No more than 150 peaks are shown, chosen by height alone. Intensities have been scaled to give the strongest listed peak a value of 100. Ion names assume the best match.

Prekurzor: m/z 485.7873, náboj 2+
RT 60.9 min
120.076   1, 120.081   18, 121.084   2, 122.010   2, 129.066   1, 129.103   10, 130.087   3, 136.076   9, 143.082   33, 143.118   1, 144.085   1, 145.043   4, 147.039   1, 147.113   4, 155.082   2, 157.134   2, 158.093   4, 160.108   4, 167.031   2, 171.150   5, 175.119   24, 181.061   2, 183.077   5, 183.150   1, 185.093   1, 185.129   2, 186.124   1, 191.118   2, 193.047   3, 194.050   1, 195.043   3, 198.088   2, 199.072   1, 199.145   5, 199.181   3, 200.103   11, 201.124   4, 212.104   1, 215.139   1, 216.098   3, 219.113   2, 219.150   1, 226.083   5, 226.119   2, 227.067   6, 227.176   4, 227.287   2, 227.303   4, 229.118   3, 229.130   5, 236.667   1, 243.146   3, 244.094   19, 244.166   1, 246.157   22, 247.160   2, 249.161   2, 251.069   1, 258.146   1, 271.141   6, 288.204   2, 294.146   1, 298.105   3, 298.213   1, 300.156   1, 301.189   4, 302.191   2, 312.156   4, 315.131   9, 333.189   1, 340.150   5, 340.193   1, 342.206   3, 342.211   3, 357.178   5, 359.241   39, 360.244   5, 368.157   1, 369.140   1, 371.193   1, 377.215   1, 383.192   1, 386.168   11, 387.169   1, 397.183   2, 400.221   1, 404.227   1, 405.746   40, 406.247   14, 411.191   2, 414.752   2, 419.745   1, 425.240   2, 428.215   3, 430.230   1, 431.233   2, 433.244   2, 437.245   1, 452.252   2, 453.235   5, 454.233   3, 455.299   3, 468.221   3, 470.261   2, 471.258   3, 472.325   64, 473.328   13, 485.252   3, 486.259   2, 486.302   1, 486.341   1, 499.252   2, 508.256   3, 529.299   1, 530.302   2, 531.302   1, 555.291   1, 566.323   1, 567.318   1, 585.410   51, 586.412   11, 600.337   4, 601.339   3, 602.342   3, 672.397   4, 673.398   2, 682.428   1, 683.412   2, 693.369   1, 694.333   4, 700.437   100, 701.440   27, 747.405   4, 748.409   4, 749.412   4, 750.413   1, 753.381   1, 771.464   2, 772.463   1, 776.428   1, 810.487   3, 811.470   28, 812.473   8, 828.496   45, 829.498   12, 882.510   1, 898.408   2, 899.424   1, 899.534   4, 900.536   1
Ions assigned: 175.119: y1, 246.157: y2, 359.241: y3, 472.325: y4, 236.667: y4(2+), 585.410: y5, 700.437: y6, 828.496: y7, 414.752: y7(2+), 899.534: y8, 143.082: b2, 271.141: b3, 386.168: b4, 499.252: b5, 158.093: y1-NH3, 229.130: y2-NH3, 342.211: y3-NH3, 455.299: y4-NH3, 682.428: y6-H2O, 683.412: y6-NH3, 342.206: y6-NH3(2+), 810.487: y7-H2O, 811.470: y7-NH3, 405.746: y7-H2O(2+), 882.510: y8-NH3, 368.157: b4-H2O, 369.140: b4-NH3, 243.146: a3, 471.258: a5, 157.134: internal-LA-CO, 185.129: internal-LA, 199.181: internal-IL-CO, 200.103: internal-AQ, 201.124: internal-DI-CO, 216.098: internal-QD-CO, 227.176: internal-IL, 229.118: internal-DI, 244.094: internal-QD, 298.213: internal-LLA, 315.131: internal-AQD, 357.178: internal-QDI, 428.215: internal-AQDI, 470.261: internal-QDIL, 144.085: b2 isotope, 247.160: y2 isotope, 360.244: y3 isotope, 387.169: b4 isotope, 406.247: y7-H2O(2+) isotope, 473.328: y4 isotope, 586.412: y5 isotope, 701.440: y6 isotope, 812.473: y7-NH3 isotope, 829.498: y7 isotope, 900.536: y8 isotope
Top candidate: AAQDILLAR
P(correct): 99%
Formula: C42H75N13O13
Monoisotopic mass: 969.5607 Da
Precursor error: -0.7 ppm
Matched intensity: 73%
Protein: Fructose-bisphosphate aldolase 1, chloroplastic (FBA1, Q9SJU4)
Protein positions: 359-367
Species: Arabidopsis thaliana
Order taken from the database: none

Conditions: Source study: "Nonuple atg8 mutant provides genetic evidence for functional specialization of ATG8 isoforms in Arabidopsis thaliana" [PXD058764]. The sample was taken from Arabidopsis thaliana. The proteins underwent trypsin digestion. Mass spectrometer Orbitrap Exploris 480, fragmentation HCD.